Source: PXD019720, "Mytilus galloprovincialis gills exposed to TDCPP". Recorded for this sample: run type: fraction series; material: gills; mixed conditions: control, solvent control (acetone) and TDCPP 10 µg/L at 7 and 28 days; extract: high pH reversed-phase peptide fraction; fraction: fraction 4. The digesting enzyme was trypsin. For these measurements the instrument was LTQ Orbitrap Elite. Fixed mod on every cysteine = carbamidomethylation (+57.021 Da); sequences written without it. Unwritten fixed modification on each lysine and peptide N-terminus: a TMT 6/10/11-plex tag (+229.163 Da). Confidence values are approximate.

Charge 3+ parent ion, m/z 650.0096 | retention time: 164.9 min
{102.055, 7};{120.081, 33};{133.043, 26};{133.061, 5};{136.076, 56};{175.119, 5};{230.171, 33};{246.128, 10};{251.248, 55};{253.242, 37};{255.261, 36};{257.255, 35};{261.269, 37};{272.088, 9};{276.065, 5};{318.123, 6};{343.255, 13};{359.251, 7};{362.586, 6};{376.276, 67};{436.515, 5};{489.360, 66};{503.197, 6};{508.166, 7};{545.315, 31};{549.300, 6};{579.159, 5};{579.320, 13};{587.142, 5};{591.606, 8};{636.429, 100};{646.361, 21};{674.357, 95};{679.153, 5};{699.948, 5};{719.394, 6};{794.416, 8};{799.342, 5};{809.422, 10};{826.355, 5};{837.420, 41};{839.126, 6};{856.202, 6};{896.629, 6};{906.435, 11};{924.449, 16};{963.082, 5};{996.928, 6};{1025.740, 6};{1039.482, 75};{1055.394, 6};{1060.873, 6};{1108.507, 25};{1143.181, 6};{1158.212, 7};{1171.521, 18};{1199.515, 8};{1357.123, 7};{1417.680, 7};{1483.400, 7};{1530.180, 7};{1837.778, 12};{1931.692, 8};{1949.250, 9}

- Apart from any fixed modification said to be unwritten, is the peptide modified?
  No, there is none to report.

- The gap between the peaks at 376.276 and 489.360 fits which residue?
  A gap of 113.084 fits leucine or isoleucine (L/I), residue mass 113.084.

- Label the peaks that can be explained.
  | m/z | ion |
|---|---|
| 376.276 | y1 +K |
| 489.360 | y2 +L |
| 636.429 | y3 +F |
| 343.255 | b1 +L |
| 545.315 | b3 +SD |
| 674.357 | b4 +E |
| 837.420 | b5 +Y |
| 924.449 | b6 +S |
| 1039.482 | b7 +D |
| 1199.515 | b8 +C |
| 359.251 | y1-NH3 |
| 906.435 | b6-H2O |
| 646.361 | a4 |
| 809.422 | a5 |
| 1171.521 | a8 |
| 276.065 | internal-DC |
| 102.055 | E immonium |
| 120.081 | F immonium |
| 133.043 | C(cam) immonium |
| 136.076 | Y immonium |
| 230.171 | intact tag |

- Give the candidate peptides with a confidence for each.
  1. LSDEYSDCIFLK | 99%